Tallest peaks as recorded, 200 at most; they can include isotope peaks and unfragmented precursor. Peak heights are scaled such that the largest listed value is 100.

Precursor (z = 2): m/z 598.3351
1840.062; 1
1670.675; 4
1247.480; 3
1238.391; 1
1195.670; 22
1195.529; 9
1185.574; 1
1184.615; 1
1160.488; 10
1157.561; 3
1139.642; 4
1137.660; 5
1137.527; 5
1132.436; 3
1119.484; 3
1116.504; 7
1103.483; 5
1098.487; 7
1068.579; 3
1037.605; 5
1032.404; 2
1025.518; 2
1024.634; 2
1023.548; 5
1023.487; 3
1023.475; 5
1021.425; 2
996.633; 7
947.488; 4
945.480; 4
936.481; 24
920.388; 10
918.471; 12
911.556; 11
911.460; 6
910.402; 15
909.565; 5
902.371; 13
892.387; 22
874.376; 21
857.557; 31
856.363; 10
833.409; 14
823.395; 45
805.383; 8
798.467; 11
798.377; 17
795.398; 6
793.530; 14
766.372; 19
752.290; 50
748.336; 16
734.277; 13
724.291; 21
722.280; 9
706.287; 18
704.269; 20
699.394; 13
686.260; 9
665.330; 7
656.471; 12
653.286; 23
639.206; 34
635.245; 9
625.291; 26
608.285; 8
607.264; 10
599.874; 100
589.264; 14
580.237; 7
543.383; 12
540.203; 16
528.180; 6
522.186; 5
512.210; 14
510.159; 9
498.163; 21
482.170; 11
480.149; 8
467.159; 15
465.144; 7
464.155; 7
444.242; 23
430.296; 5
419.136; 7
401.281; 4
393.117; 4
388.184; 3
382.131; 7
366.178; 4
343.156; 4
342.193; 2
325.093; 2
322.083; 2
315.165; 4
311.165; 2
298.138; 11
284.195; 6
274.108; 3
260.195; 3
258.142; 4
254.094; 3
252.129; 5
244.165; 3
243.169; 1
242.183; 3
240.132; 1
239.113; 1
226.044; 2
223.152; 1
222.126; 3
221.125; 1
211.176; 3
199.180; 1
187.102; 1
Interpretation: GTEDHLLGILK
Probability: 0.99
Modifications: none
Precursor error: -4.3 ppm
Share of listed intensity explained: 24%
Bonds covered: 7 of 10
Stretches of unproven order: G1-T2, E3-D4, L10-K11
Labelled peaks: y2 +LK at 260.195; y4 +GI at 430.296; y5 +L at 543.383; y6 +L at 656.471; y7 +H at 793.530; y9 +ED at 1037.605; b5 at 540.203; b6 +L at 653.286; b7 +L at 766.372; b8 +G at 823.395; b9 +I at 936.481; y2-NH3 at 243.169; b5-H2O at 522.186; b8-H2O at 805.383; b9-H2O at 918.471; a5 at 512.210; a6 at 625.291; a8 at 795.398; parent at 1195.670

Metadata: Sampled organism(s): Mus musculus. The sample: material: sperm from caudal epididymis; time: 8 weeks old; multiplexed genotypes: Tmem232 knockout and wild type. Protein cleavage by trypsin. Acquisition instrument: timsTOF Pro. Where isotope peaks gave a fragment's charge, it was converted to its singly charged m/z.